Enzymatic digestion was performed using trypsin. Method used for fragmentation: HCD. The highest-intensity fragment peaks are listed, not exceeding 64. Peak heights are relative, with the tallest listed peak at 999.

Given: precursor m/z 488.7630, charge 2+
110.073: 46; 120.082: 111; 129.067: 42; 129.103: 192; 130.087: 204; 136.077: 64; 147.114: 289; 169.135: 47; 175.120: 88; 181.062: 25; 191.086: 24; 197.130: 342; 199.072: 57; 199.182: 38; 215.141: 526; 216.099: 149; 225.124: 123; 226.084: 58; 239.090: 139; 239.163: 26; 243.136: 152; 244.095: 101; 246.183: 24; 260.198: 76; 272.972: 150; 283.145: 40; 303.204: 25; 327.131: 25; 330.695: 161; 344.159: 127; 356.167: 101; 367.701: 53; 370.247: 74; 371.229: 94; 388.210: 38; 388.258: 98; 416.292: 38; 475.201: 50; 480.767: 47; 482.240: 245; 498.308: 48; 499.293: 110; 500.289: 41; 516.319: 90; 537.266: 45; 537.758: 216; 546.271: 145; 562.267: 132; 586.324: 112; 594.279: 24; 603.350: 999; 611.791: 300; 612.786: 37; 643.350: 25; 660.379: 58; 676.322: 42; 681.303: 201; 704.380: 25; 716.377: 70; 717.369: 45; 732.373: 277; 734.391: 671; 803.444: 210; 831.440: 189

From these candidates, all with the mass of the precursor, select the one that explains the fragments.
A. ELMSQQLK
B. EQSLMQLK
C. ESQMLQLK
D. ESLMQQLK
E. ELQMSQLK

Best fit: A
The b and y ion matches total 8 for A, 3 for B, 3 for C, 4 for D and 6 for E.

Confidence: firm, 99%
Assignments:
147.114 y1
260.198 y2
388.258 y3
516.319 y4
603.350 y5
734.391 y6
367.701 y6^2+
243.136 b2
129.103 y1-18
130.087 y1-17
370.247 y3-18
371.229 y3-17
498.308 y4-18
499.293 y4-17
586.324 y5-17
716.377 y6-18
717.369 y6-17
225.124 b2-18
356.167 b3-18
215.141 a2
216.099 internal SQ
344.159 internal SQQ
475.201 internal MSQQ